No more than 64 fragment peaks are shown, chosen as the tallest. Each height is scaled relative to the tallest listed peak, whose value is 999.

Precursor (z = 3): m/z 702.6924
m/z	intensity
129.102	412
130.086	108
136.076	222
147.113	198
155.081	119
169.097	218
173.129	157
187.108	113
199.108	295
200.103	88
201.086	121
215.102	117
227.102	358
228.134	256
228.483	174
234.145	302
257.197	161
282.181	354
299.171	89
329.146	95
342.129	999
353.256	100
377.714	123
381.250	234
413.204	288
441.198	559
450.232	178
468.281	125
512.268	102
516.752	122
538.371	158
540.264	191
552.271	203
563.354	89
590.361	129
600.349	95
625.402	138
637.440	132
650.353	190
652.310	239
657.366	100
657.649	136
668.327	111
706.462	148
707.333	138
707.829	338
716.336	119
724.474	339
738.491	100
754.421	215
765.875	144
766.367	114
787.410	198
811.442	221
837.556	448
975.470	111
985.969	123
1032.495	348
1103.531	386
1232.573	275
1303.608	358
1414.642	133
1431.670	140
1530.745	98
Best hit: AGNLTNAYVYEVGPGPGGITR
P(correct): 0.60
Other possibilities: other [0.40]
Observed mass: 2105.055 Da
What each peak is: 600.35 = y6, 657.37 = y7, 754.42 = y8, 377.71 = y8++, 811.44 = y9, 136.08 = immonium Y
Another precursor seems to contribute: KKPALVSIPEDVVQAEAGGMHTVCLSK, 4+, precursor 702.62. Ions: 147.11 = y1, 234.15 = y2, 257.20 = b2, 538.37 = b5, 637.44 = b6, 650.35 = y6, 724.47 = b7, 787.41 = y7, 837.56 = b8, 975.47 = y9, 1032.50 = y10, 1103.53 = y11, 1232.57 = y12, 1303.61 = y13, 1431.67 = y14, 1530.75 = y15

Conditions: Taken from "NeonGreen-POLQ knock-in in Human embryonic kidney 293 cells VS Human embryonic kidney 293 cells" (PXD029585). Organism: Homo sapiens. Experimental condition: strain: HEK-293T; material: nuclear extract; extract: mNeonGreen-Trap immunoprecipitation. The proteins were cleaved with trypsin. Instrument: Orbitrap Exploris 480, HCD.